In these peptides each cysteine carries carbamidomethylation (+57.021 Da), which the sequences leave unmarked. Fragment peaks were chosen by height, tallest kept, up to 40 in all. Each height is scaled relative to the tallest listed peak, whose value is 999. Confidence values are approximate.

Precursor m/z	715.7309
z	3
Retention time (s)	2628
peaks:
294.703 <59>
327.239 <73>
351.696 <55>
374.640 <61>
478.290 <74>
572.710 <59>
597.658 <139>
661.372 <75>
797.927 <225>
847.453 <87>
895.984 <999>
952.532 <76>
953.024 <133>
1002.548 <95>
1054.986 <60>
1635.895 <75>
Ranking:
1) AAVLPVSADIAFALVNDFRR (prob. 90%)
PTMs: none
Elemental formula: C98H157N27O27
Intensity explained: 66%
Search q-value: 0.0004
Source protein: Polyketide cyclase (MXAN_6187, Q1CZ55)
Residues: 32-51
Species: Myxococcus xanthus
Measured neutral mass: 2144.171 Da
Fragment annotation:
ion	m/z
y16++	895.984
y14++	797.927
y15++	847.453
y17++	952.532
y11++	661.372
y3	478.290

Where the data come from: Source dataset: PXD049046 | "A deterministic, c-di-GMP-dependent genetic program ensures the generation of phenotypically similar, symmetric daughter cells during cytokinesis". organism=Myxococcus xanthus. Cells with biotin 100 µM and cephalexin 35 µg/ml for 4 h; RIPA lysis, streptavidin bead enrichment, on-bead trypsin digest, C18 desalting; nanoLC C18 40 min gradient, Orbitrap Exploris 480, data-dependent acquisition. Experimental condition: material: cells; treatment: biotin 100 µM and cephalexin 35 µg/ml; time: 4 h; medium: 1% CTT liquid medium; extract: streptavidin enrichment of biotinylated proteins, on-bead tryptic digest. enzyme=trypsin. Spectra were acquired by HCD fragmentation; the instrument was Orbitrap Exploris 480.